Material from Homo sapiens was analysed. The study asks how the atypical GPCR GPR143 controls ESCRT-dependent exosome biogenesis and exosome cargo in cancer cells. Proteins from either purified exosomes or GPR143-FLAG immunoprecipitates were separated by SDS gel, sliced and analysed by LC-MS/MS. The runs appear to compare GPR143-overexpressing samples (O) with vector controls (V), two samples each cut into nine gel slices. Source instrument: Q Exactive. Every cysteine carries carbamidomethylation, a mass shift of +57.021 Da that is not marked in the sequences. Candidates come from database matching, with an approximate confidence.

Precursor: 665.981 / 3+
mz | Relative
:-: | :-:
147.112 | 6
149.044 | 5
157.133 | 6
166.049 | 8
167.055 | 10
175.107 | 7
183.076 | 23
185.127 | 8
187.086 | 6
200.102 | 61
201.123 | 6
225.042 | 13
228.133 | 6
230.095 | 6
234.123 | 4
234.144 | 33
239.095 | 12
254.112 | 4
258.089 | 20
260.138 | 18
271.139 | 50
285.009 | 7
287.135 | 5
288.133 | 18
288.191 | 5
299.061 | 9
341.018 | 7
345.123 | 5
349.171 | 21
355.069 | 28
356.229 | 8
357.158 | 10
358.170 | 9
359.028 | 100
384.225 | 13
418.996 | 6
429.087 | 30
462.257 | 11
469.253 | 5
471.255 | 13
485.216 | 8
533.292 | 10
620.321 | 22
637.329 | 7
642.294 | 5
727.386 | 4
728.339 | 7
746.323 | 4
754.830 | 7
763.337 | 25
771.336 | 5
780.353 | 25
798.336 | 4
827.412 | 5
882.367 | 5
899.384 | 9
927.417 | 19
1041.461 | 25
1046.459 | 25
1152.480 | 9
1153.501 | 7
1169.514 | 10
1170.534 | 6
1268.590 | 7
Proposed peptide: AQAISPCVQNFCSALDSK, probability 99%
Modified residues: only the fixed ones
Chemical formula: C83H134N24O29S2
Matched intensity: 58%
Bond coverage: 16 of 17
Protein match: Conserved oligomeric Golgi complex subunit 1 (COG1, Q8WTW3)
Protein's organism: Homo sapiens
Residues the ladder does not order: P6-C7
Peaks accounted for: 147.112 (y1) | 157.133 (int. AI-CO) | 183.076 (b2-NH3) | 185.127 (int. AI) | 200.102 (b2) | 201.123 (int. IS) | 228.133 (int. VQ) | 230.095 (int. PC-CO) | 234.144 (y2) | 254.112 (b3-NH3) | 258.089 (int. PC) | 271.139 (b3) | 345.123 (int. SPC) | 349.171 (y3) | 356.229 (a4) | 357.158 (int. PCV) | 384.225 (b4) | 462.257 (y4) | 471.255 (b5) | 485.216 (int. PCVQ) | 533.292 (y5) | 620.321 (y6) | 642.294 (y17+++) | 728.339 (b7) | 746.323 (int. PCVQNF) | 754.830 (y13-NH3++) | 763.337 (y13++) | 780.353 (y7) | 798.336 (y14-NH3++) | 827.412 (b8) | 927.417 (y8) | 1041.461 (y9) | 1152.480 (y10-NH3) | 1153.501 (y10-NH3 iso1) | 1169.514 (y10) | 1170.534 (y10 iso1) | 1268.590 (y11)